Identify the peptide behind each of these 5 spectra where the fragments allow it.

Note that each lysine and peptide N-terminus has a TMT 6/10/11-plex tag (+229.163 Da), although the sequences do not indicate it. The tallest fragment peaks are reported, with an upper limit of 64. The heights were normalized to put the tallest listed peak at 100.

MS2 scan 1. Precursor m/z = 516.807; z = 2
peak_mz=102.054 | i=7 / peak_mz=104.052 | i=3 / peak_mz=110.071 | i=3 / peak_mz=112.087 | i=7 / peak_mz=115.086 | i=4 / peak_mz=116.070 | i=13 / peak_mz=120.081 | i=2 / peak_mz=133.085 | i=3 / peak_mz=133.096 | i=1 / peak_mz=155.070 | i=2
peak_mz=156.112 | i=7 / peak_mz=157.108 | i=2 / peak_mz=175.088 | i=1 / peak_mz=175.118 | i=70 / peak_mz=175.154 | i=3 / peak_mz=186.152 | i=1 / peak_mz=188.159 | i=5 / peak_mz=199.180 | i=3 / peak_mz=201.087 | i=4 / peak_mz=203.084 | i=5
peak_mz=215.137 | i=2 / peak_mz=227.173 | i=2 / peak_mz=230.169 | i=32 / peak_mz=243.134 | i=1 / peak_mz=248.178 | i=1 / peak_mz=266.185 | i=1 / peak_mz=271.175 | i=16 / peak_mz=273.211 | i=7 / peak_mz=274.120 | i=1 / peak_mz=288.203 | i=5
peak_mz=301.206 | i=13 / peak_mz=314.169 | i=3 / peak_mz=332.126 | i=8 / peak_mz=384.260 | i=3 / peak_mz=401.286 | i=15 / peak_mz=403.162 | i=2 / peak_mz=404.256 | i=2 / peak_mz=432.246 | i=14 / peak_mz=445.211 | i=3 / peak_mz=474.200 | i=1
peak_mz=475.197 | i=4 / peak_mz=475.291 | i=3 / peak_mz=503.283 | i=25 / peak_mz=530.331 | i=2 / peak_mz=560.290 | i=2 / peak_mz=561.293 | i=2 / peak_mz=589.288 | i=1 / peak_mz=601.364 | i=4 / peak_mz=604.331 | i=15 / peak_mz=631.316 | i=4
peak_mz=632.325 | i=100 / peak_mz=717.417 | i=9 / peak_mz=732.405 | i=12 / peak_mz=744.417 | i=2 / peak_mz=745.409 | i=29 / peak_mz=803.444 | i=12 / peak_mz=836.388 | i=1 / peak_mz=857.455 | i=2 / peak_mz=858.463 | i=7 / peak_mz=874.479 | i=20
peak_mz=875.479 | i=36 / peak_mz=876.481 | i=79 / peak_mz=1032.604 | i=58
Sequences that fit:
1. AMAEILR (strong)
Chemical formula: C42[13C]4H82N11[15N]O12S; Explained intensity: 68%; Observed mass: 1031.599 Da
Peaks accounted for:
peak_mz=102.054 | i=7 | annotation=immonium E / peak_mz=104.052 | i=3 | annotation=immonium M / peak_mz=110.071 | i=3 | annotation=unknown / peak_mz=112.087 | i=7 | annotation=immonium R-NH3 / peak_mz=115.086 | i=4 | annotation=unknown / peak_mz=116.070 | i=13 | annotation=unknown / peak_mz=120.081 | i=2 | annotation=unknown / peak_mz=133.085 | i=3 | annotation=unknown / peak_mz=133.096 | i=1 | annotation=unknown / peak_mz=155.070 | i=2 | annotation=unknown
peak_mz=156.112 | i=7 | annotation=unknown / peak_mz=157.108 | i=2 | annotation=y1-H2O / peak_mz=175.088 | i=1 | annotation=int. MA-CO / peak_mz=175.118 | i=70 | annotation=y1 / peak_mz=175.154 | i=3 | annotation=unknown / peak_mz=186.152 | i=1 | annotation=unknown / peak_mz=188.159 | i=5 | annotation=unknown / peak_mz=199.180 | i=3 | annotation=int. IL-CO / peak_mz=201.087 | i=4 | annotation=int. AE / peak_mz=203.084 | i=5 | annotation=int. MA
peak_mz=215.137 | i=2 | annotation=int. EI-CO / peak_mz=227.173 | i=2 | annotation=int. IL / peak_mz=230.169 | i=32 | annotation=intact tag / peak_mz=243.134 | i=1 | annotation=int. EI / peak_mz=248.178 | i=1 | annotation=unknown / peak_mz=266.185 | i=1 | annotation=unknown / peak_mz=271.175 | i=16 | annotation=y2-NH3 / peak_mz=273.211 | i=7 | annotation=a1 / peak_mz=274.120 | i=1 | annotation=unknown / peak_mz=288.203 | i=5 | annotation=y2
peak_mz=301.206 | i=13 | annotation=b1 / peak_mz=314.169 | i=3 | annotation=int. AEI / peak_mz=332.126 | i=8 | annotation=int. MAE / peak_mz=384.260 | i=3 | annotation=y3-NH3 / peak_mz=401.286 | i=15 | annotation=y3 / peak_mz=403.162 | i=2 | annotation=unknown / peak_mz=404.256 | i=2 | annotation=a2 / peak_mz=432.246 | i=14 | annotation=b2 / peak_mz=445.211 | i=3 | annotation=int. MAEI / peak_mz=474.200 | i=1 | annotation=unknown
peak_mz=475.197 | i=4 | annotation=unknown / peak_mz=475.291 | i=3 | annotation=a3 / peak_mz=503.283 | i=25 | annotation=b3 / peak_mz=530.331 | i=2 | annotation=y4 / peak_mz=560.290 | i=2 | annotation=unknown / peak_mz=561.293 | i=2 | annotation=unknown / peak_mz=589.288 | i=1 | annotation=unknown / peak_mz=601.364 | i=4 | annotation=y5 / peak_mz=604.331 | i=15 | annotation=a4 / peak_mz=631.316 | i=4 | annotation=unknown
peak_mz=632.325 | i=100 | annotation=b4 / peak_mz=717.417 | i=9 | annotation=a5 / peak_mz=732.405 | i=12 | annotation=y6 / peak_mz=744.417 | i=2 | annotation=unknown / peak_mz=745.409 | i=29 | annotation=b5 / peak_mz=803.444 | i=12 | annotation=unknown / peak_mz=836.388 | i=1 | annotation=unknown / peak_mz=857.455 | i=2 | annotation=unknown / peak_mz=858.463 | i=7 | annotation=unknown / peak_mz=874.479 | i=20 | annotation=unknown
peak_mz=875.479 | i=36 | annotation=unknown / peak_mz=876.481 | i=79 | annotation=unknown / peak_mz=1032.604 | i=58 | annotation=parent

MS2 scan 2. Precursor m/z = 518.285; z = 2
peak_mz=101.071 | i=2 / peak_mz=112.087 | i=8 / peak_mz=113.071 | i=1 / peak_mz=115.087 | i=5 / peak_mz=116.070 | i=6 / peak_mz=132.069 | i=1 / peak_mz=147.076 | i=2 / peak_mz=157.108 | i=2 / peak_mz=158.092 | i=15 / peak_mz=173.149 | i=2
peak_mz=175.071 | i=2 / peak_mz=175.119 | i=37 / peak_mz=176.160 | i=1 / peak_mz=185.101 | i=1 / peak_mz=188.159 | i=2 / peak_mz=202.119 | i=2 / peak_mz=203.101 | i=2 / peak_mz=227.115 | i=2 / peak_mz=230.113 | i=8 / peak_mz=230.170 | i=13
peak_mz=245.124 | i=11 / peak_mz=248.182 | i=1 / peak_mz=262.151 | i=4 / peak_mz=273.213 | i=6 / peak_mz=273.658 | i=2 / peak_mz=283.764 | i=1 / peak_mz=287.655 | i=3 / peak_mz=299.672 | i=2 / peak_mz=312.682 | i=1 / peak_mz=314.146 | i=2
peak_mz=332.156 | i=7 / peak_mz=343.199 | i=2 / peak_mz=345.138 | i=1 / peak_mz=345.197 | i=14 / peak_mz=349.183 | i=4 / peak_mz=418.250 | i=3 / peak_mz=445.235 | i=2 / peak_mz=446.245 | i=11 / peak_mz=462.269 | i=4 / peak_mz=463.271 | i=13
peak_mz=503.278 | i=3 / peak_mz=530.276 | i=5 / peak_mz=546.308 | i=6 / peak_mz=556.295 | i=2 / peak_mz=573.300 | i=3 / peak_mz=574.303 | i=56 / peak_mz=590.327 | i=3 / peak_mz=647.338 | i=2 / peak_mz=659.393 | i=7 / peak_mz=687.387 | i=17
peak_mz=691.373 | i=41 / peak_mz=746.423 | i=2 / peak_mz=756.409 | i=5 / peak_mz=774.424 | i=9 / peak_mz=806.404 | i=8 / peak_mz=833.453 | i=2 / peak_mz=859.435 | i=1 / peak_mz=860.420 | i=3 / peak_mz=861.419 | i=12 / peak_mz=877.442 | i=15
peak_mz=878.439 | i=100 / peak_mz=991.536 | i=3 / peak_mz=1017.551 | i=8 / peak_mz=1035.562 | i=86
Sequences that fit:
1. DTQISSR (strong)
Chemical formula: C39[13C]4H75N12[15N]O16; Explained intensity: 64%; From protein: Neurofascin (Nfasc, Q810U3); Position in protein: 397-403; Observed mass: 1034.555 Da
Peaks accounted for:
peak_mz=101.071 | i=2 | annotation=immonium Q / peak_mz=112.087 | i=8 | annotation=immonium R-NH3 / peak_mz=113.071 | i=1 | annotation=unknown / peak_mz=115.087 | i=5 | annotation=unknown / peak_mz=116.070 | i=6 | annotation=unknown / peak_mz=132.069 | i=1 | annotation=unknown / peak_mz=147.076 | i=2 | annotation=int. SS-CO / peak_mz=157.108 | i=2 | annotation=y1-H2O / peak_mz=158.092 | i=15 | annotation=y1-NH3 / peak_mz=173.149 | i=2 | annotation=unknown
peak_mz=175.071 | i=2 | annotation=int. SS / peak_mz=175.119 | i=37 | annotation=y1 / peak_mz=176.160 | i=1 | annotation=unknown / peak_mz=185.101 | i=1 | annotation=unknown / peak_mz=188.159 | i=2 | annotation=unknown / peak_mz=202.119 | i=2 | annotation=int. TQ-CO / peak_mz=203.101 | i=2 | annotation=unknown / peak_mz=227.115 | i=2 | annotation=unknown / peak_mz=230.113 | i=8 | annotation=int. TQ / peak_mz=230.170 | i=13 | annotation=intact tag
peak_mz=245.124 | i=11 | annotation=y2-NH3 / peak_mz=248.182 | i=1 | annotation=unknown / peak_mz=262.151 | i=4 | annotation=y2 / peak_mz=273.213 | i=6 | annotation=unknown / peak_mz=273.658 | i=2 | annotation=unknown / peak_mz=283.764 | i=1 | annotation=unknown / peak_mz=287.655 | i=3 | annotation=unknown / peak_mz=299.672 | i=2 | annotation=unknown / peak_mz=312.682 | i=1 | annotation=unknown / peak_mz=314.146 | i=2 | annotation=unknown
peak_mz=332.156 | i=7 | annotation=y3-NH3 / peak_mz=343.199 | i=2 | annotation=int. TQI / peak_mz=345.138 | i=1 | annotation=unknown / peak_mz=345.197 | i=14 | annotation=b1 / peak_mz=349.183 | i=4 | annotation=y3 / peak_mz=418.250 | i=3 | annotation=a2 / peak_mz=445.235 | i=2 | annotation=unknown / peak_mz=446.245 | i=11 | annotation=b2 / peak_mz=462.269 | i=4 | annotation=y4 / peak_mz=463.271 | i=13 | annotation=unknown
peak_mz=503.278 | i=3 | annotation=unknown / peak_mz=530.276 | i=5 | annotation=unknown / peak_mz=546.308 | i=6 | annotation=a3 / peak_mz=556.295 | i=2 | annotation=b3-H2O / peak_mz=573.300 | i=3 | annotation=y5-NH3 / peak_mz=574.303 | i=56 | annotation=b3 / peak_mz=590.327 | i=3 | annotation=y5 / peak_mz=647.338 | i=2 | annotation=unknown / peak_mz=659.393 | i=7 | annotation=a4 / peak_mz=687.387 | i=17 | annotation=b4
peak_mz=691.373 | i=41 | annotation=y6 / peak_mz=746.423 | i=2 | annotation=a5 / peak_mz=756.409 | i=5 | annotation=b5-H2O / peak_mz=774.424 | i=9 | annotation=b5 / peak_mz=806.404 | i=8 | annotation=unknown / peak_mz=833.453 | i=2 | annotation=unknown / peak_mz=859.435 | i=1 | annotation=unknown / peak_mz=860.420 | i=3 | annotation=unknown / peak_mz=861.419 | i=12 | annotation=unknown / peak_mz=877.442 | i=15 | annotation=unknown
peak_mz=878.439 | i=100 | annotation=unknown / peak_mz=991.536 | i=3 | annotation=unknown / peak_mz=1017.551 | i=8 | annotation=unknown / peak_mz=1035.562 | i=86 | annotation=parent

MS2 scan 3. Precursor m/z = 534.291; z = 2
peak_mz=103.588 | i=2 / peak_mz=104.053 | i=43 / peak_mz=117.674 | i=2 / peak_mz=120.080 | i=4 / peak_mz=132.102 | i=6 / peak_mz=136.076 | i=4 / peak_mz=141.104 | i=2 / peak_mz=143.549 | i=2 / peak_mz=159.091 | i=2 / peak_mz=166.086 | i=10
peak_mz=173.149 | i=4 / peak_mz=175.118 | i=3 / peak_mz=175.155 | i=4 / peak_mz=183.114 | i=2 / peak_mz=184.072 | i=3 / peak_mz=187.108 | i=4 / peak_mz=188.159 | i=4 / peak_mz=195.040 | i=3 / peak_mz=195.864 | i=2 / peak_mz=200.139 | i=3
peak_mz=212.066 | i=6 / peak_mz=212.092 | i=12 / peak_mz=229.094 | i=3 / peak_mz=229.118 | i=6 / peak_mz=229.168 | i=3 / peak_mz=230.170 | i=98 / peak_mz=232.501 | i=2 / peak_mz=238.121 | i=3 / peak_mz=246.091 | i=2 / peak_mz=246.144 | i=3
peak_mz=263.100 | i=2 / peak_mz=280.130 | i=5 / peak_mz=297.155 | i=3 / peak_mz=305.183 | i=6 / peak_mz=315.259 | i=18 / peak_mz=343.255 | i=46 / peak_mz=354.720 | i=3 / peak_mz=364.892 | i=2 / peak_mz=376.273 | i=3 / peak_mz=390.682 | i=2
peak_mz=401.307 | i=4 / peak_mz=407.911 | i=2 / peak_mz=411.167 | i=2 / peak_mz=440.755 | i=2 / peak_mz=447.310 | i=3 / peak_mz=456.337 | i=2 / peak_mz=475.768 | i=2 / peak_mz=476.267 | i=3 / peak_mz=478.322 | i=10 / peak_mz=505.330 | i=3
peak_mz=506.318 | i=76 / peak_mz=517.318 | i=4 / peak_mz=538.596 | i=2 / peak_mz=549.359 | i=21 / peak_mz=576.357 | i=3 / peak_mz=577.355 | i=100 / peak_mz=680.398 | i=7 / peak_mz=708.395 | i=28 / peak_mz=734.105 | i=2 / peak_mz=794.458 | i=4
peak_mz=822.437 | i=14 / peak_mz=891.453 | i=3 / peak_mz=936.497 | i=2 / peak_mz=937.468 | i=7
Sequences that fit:
1. LYAMNNI (moderate)
Observed mass: 1066.567 Da
Peaks accounted for:
peak_mz=103.588 | i=2 | annotation=unknown / peak_mz=104.053 | i=43 | annotation=immonium M / peak_mz=117.674 | i=2 | annotation=unknown / peak_mz=120.080 | i=4 | annotation=unknown / peak_mz=132.102 | i=6 | annotation=y1 / peak_mz=136.076 | i=4 | annotation=immonium Y / peak_mz=141.104 | i=2 | annotation=unknown / peak_mz=143.549 | i=2 | annotation=unknown / peak_mz=159.091 | i=2 | annotation=unknown / peak_mz=166.086 | i=10 | annotation=unknown
peak_mz=173.149 | i=4 | annotation=unknown / peak_mz=175.118 | i=3 | annotation=unknown / peak_mz=175.155 | i=4 | annotation=unknown / peak_mz=183.114 | i=2 | annotation=unknown / peak_mz=184.072 | i=3 | annotation=unknown / peak_mz=187.108 | i=4 | annotation=unknown / peak_mz=188.159 | i=4 | annotation=unknown / peak_mz=195.040 | i=3 | annotation=unknown / peak_mz=195.864 | i=2 | annotation=unknown / peak_mz=200.139 | i=3 | annotation=unknown
peak_mz=212.066 | i=6 | annotation=unknown / peak_mz=212.092 | i=12 | annotation=unknown / peak_mz=229.094 | i=3 | annotation=int. NN / peak_mz=229.118 | i=6 | annotation=y2-NH3 / peak_mz=229.168 | i=3 | annotation=unknown / peak_mz=230.170 | i=98 | annotation=intact tag / peak_mz=232.501 | i=2 | annotation=unknown / peak_mz=238.121 | i=3 | annotation=unknown / peak_mz=246.091 | i=2 | annotation=int. MN / peak_mz=246.144 | i=3 | annotation=y2
peak_mz=263.100 | i=2 | annotation=unknown / peak_mz=280.130 | i=5 | annotation=unknown / peak_mz=297.155 | i=3 | annotation=unknown / peak_mz=305.183 | i=6 | annotation=unknown / peak_mz=315.259 | i=18 | annotation=a1 / peak_mz=343.255 | i=46 | annotation=b1 / peak_mz=354.720 | i=3 | annotation=unknown / peak_mz=364.892 | i=2 | annotation=unknown / peak_mz=376.273 | i=3 | annotation=unknown / peak_mz=390.682 | i=2 | annotation=unknown
peak_mz=401.307 | i=4 | annotation=unknown / peak_mz=407.911 | i=2 | annotation=unknown / peak_mz=411.167 | i=2 | annotation=unknown / peak_mz=440.755 | i=2 | annotation=unknown / peak_mz=447.310 | i=3 | annotation=unknown / peak_mz=456.337 | i=2 | annotation=unknown / peak_mz=475.768 | i=2 | annotation=unknown / peak_mz=476.267 | i=3 | annotation=unknown / peak_mz=478.322 | i=10 | annotation=a2 / peak_mz=505.330 | i=3 | annotation=unknown
peak_mz=506.318 | i=76 | annotation=b2 / peak_mz=517.318 | i=4 | annotation=unknown / peak_mz=538.596 | i=2 | annotation=unknown / peak_mz=549.359 | i=21 | annotation=a3 / peak_mz=576.357 | i=3 | annotation=unknown / peak_mz=577.355 | i=100 | annotation=b3 / peak_mz=680.398 | i=7 | annotation=a4 / peak_mz=708.395 | i=28 | annotation=b4 / peak_mz=734.105 | i=2 | annotation=unknown / peak_mz=794.458 | i=4 | annotation=unknown
peak_mz=822.437 | i=14 | annotation=b5 / peak_mz=891.453 | i=3 | annotation=unknown / peak_mz=936.497 | i=2 | annotation=unknown / peak_mz=937.468 | i=7 | annotation=unknown

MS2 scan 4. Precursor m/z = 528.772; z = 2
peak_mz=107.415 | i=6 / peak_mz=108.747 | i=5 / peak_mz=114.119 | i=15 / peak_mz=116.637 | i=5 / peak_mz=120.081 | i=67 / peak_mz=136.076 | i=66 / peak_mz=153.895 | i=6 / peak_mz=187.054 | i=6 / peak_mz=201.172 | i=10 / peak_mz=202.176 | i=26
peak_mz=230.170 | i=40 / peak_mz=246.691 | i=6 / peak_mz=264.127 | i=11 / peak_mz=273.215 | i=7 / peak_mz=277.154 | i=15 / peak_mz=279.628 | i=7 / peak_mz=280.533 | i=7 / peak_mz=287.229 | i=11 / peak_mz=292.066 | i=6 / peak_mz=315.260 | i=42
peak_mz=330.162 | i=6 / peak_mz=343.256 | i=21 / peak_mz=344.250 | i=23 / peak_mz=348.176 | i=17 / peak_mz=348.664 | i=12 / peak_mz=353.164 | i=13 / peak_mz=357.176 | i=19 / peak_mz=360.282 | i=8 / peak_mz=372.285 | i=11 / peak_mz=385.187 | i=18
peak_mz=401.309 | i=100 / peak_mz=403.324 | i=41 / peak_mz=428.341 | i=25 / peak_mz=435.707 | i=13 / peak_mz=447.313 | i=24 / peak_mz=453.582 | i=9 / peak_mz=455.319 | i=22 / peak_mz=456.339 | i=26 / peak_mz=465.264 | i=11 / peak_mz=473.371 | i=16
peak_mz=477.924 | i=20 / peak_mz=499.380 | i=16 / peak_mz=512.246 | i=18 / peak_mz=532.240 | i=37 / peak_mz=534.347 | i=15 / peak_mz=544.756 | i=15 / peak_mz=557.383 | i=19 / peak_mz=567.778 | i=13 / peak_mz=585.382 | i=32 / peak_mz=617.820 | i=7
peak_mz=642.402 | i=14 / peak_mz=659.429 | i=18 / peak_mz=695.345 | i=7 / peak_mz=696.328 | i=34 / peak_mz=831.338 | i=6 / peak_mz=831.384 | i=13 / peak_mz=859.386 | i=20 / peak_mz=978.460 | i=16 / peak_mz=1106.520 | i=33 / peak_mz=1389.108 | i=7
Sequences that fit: unknown
Observed mass: 1055.529 Da

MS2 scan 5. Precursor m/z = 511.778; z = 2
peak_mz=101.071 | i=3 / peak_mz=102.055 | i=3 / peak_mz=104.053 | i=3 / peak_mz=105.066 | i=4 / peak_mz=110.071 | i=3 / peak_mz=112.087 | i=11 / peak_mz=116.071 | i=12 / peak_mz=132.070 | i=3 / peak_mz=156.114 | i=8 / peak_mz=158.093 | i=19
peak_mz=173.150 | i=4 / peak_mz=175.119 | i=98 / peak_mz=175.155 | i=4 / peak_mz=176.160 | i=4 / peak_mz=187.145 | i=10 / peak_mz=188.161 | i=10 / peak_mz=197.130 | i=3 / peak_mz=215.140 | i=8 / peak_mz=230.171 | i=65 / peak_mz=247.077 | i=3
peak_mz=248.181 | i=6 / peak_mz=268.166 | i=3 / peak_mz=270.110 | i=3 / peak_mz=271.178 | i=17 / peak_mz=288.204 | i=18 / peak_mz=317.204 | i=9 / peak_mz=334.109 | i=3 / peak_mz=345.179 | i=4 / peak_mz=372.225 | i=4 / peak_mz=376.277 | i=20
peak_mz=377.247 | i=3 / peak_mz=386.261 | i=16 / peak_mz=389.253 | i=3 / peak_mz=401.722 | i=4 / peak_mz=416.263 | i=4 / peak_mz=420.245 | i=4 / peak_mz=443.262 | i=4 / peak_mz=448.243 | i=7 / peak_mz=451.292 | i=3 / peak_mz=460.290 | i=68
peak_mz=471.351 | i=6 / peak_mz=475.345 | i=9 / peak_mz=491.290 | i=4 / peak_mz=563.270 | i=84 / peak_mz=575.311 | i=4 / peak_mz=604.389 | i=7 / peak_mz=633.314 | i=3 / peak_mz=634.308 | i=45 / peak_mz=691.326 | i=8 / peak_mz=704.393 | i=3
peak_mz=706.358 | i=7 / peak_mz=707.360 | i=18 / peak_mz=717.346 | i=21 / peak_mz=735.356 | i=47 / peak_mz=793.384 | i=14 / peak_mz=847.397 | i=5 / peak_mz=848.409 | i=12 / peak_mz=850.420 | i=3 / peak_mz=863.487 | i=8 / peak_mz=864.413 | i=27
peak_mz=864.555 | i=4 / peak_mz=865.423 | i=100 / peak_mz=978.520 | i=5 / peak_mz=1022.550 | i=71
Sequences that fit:
1. SMDATLR (strong)
Chemical formula: C39[13C]4H76N11[15N]O14S; Explained intensity: 65%; From protein: Charged multivesicular body protein 1B2 (Chmp1b2, Q9CQD4); Position in protein: 98-104; Observed mass: 1021.541 Da
Peaks accounted for:
peak_mz=101.071 | i=3 | annotation=unknown / peak_mz=102.055 | i=3 | annotation=unknown / peak_mz=104.053 | i=3 | annotation=immonium M / peak_mz=105.066 | i=4 | annotation=unknown / peak_mz=110.071 | i=3 | annotation=unknown / peak_mz=112.087 | i=11 | annotation=immonium R-NH3 / peak_mz=116.071 | i=12 | annotation=unknown / peak_mz=132.070 | i=3 | annotation=unknown / peak_mz=156.114 | i=8 | annotation=unknown / peak_mz=158.093 | i=19 | annotation=y1-NH3
peak_mz=173.150 | i=4 | annotation=unknown / peak_mz=175.119 | i=98 | annotation=y1 / peak_mz=175.155 | i=4 | annotation=unknown / peak_mz=176.160 | i=4 | annotation=unknown / peak_mz=187.145 | i=10 | annotation=int. TL-CO / peak_mz=188.161 | i=10 | annotation=unknown / peak_mz=197.130 | i=3 | annotation=int. TL-H2O / peak_mz=215.140 | i=8 | annotation=int. TL / peak_mz=230.171 | i=65 | annotation=intact tag / peak_mz=247.077 | i=3 | annotation=int. MD
peak_mz=248.181 | i=6 | annotation=unknown / peak_mz=268.166 | i=3 | annotation=unknown / peak_mz=270.110 | i=3 | annotation=unknown / peak_mz=271.178 | i=17 | annotation=y2-NH3 / peak_mz=288.204 | i=18 | annotation=y2 / peak_mz=317.204 | i=9 | annotation=b1 / peak_mz=334.109 | i=3 | annotation=unknown / peak_mz=345.179 | i=4 | annotation=unknown / peak_mz=372.225 | i=4 | annotation=y3-NH3 / peak_mz=376.277 | i=20 | annotation=unknown
peak_mz=377.247 | i=3 | annotation=unknown / peak_mz=386.261 | i=16 | annotation=unknown / peak_mz=389.253 | i=3 | annotation=y3 / peak_mz=401.722 | i=4 | annotation=unknown / peak_mz=416.263 | i=4 | annotation=unknown / peak_mz=420.245 | i=4 | annotation=a2 / peak_mz=443.262 | i=4 | annotation=y4-NH3 / peak_mz=448.243 | i=7 | annotation=b2 / peak_mz=451.292 | i=3 | annotation=unknown / peak_mz=460.290 | i=68 | annotation=y4
peak_mz=471.351 | i=6 | annotation=unknown / peak_mz=475.345 | i=9 | annotation=unknown / peak_mz=491.290 | i=4 | annotation=unknown / peak_mz=563.270 | i=84 | annotation=b3 / peak_mz=575.311 | i=4 | annotation=y5 / peak_mz=604.389 | i=7 | annotation=unknown / peak_mz=633.314 | i=3 | annotation=unknown / peak_mz=634.308 | i=45 | annotation=b4 / peak_mz=691.326 | i=8 | annotation=unknown / peak_mz=704.393 | i=3 | annotation=unknown
peak_mz=706.358 | i=7 | annotation=y6 / peak_mz=707.360 | i=18 | annotation=a5 / peak_mz=717.346 | i=21 | annotation=b5-H2O / peak_mz=735.356 | i=47 | annotation=b5 / peak_mz=793.384 | i=14 | annotation=unknown / peak_mz=847.397 | i=5 | annotation=unknown / peak_mz=848.409 | i=12 | annotation=unknown / peak_mz=850.420 | i=3 | annotation=unknown / peak_mz=863.487 | i=8 | annotation=unknown / peak_mz=864.413 | i=27 | annotation=unknown
peak_mz=864.555 | i=4 | annotation=unknown / peak_mz=865.423 | i=100 | annotation=unknown / peak_mz=978.520 | i=5 | annotation=unknown / peak_mz=1022.550 | i=71 | annotation=parent

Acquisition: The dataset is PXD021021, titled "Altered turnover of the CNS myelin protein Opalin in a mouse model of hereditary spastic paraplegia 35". Taxonomy: Mus musculus. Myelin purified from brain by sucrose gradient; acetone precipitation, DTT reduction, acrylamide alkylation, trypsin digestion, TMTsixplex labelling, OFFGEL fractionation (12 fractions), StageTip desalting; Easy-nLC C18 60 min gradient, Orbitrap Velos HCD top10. The sample: material: brain myelin; mixed conditions: wild type and FA2H knockout at 6, 13 and 17 months. Protease: trypsin. MS instrument: LTQ Orbitrap Velos. The peak lists were processed by MaxQuant, which moves fragments of known charge to their 1+ m/z.